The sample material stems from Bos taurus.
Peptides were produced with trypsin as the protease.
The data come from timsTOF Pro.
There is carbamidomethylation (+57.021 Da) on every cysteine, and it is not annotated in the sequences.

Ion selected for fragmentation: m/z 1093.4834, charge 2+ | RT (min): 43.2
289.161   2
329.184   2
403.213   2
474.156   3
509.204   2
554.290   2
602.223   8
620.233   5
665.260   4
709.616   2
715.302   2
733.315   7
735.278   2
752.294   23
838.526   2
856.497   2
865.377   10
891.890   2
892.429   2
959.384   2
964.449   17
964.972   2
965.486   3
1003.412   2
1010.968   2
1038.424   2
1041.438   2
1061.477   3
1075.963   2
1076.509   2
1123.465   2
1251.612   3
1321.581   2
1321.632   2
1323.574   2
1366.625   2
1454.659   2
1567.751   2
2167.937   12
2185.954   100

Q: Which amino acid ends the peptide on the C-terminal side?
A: Arginine, R.

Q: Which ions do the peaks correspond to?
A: 289.161 = y2; 665.260 = y5; 752.294 = y6; 865.377 = y7; 964.449 = y8; 1251.612 = y11; 1366.625 = y12; 620.233 = b5; 733.315 = b6; 1123.465 = b10; 1321.581 = b12; 735.278 = y6-NH3; 602.223 = b5-H2O; 715.302 = b6-H2O; 2185.954 = p; 329.184 = int. SQI

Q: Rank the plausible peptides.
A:
- EM[Oxidation]QSQISDTSVVLSM[Oxidation]DNNR - confident, 99%

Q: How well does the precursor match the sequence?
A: Compared with the calculated m/z (1093.4886), the error amounts to -4.8 ppm.

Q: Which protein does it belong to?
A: Keratin, type II cytoskeletal 8 (LOC515823, F1MU12), residues 241 to 259.

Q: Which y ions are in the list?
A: y2, y5, y6, y7, y8, y11 and y12.

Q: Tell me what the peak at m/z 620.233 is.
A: Assignment for m/z 620.233: b5, i.e. the first 5 residues (EMQSQ), charge 1+.